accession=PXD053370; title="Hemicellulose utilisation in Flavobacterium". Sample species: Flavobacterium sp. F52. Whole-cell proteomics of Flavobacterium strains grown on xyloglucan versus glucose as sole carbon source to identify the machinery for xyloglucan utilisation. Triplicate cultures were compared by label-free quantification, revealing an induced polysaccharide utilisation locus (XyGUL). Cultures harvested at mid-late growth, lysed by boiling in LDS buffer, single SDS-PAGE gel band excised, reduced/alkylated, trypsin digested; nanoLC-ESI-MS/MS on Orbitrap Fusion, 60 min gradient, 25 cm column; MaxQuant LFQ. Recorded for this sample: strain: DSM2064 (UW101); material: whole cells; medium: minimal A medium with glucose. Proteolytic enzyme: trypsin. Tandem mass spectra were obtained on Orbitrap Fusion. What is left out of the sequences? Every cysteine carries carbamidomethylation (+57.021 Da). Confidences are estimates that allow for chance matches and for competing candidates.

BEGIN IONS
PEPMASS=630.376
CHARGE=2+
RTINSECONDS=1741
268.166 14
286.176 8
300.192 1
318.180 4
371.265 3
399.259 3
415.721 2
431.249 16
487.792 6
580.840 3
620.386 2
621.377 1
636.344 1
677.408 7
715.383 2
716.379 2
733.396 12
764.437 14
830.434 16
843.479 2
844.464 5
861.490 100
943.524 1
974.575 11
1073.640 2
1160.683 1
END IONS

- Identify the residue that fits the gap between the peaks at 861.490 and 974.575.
  That is a gap of 113.085, so it matches leucine or isoleucine (L/I) (residue mass 113.084).

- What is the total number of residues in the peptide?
  A total of 12 residues.

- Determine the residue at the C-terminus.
  K (lysine).

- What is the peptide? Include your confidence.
  VSVLPSGGFLRK
Conf.: 0.99

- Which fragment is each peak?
  b(3)-H2O = 268.166; b(3) = 286.176; internal-SVL = 300.192; internal-GFL = 318.180; a(4) = 371.265; b(4) = 399.259; y(8) 2+ = 431.249; y(9) 2+ = 487.792; y(11) 2+ = 580.840; y(5) = 620.386; y(6) = 677.408; y(7) = 764.437; y(8)-H2O = 843.479; y(8) = 861.490; y(9) = 974.575; y(10) = 1073.640; y(11) = 1160.683

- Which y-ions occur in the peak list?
  y5, y6, y7, y8, y9, y10 and y11.

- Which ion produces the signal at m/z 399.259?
  mz=399.259; ion=b(4); description=the first 4 residues (VSVL), charge 1+